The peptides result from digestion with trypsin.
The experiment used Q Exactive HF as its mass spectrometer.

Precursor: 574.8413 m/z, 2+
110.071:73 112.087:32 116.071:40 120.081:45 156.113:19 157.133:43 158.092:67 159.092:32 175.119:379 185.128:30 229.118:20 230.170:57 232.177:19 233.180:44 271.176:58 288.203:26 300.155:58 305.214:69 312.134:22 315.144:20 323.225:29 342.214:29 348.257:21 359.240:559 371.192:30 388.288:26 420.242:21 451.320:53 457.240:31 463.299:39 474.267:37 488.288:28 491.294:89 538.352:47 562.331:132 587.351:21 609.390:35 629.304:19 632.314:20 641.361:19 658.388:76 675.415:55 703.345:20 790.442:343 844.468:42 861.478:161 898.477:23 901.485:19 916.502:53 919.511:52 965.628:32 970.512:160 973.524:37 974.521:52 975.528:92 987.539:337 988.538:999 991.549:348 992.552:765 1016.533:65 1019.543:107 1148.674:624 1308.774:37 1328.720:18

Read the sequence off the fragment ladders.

The neutral mass is 1147.668 Da for the 2+ precursor at m/z 574.8413.

y ladder (C-terminus first), start = water + proton (19.018):
y1 175.119: +156.101 = R
y2 288.203: +113.084 = L/I
y3 359.240: +71.037 = A
y4 474.267: +115.027 = D
y5 587.351: +113.084 = L/I
y6 658.388: +71.037 = A
Delta (MH+ - last y): 490.29 = W with the terminal +304.21

b series, N-terminal end first, starting from the mass of a proton (1.007):
b1 491.294: +490.287 = W with the terminal +304.21
b2 562.331: +71.037 = A
b3 675.415: +113.084 = L/I
b4 790.442: +115.027 = D
b5 861.478: +71.036 = A
Delta mass, final b ion to full peptide (MH+ minus water): 269.19 = tentatively L/I + R, order unknown

Result: [TMTpro]-WALDALR, 1147.667 Da (calculated). These steps cannot tell L from I.

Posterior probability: 0.99
Peak identities: 112.09 -> imm(R-NH3), 158.09 -> y(1)-NH3, 159.09 -> imm(W), 175.12 -> y(1), 271.18 -> y(2)-NH3, 288.20 -> y(2), 300.16 -> internal ALD, 305.21 -> cleaved tag, 342.21 -> y(3)-NH3, 359.24 -> y(3), 371.19 -> internal ALDA, 457.24 -> y(4)-NH3, 463.30 -> a(1), 474.27 -> y(4), 491.29 -> b(1), 562.33 -> b(2), 587.35 -> y(5), 641.36 -> y(6)-NH3, 658.39 -> y(6), 675.42 -> b(3), 790.44 -> b(4), 861.48 -> b(5), 1148.67 -> p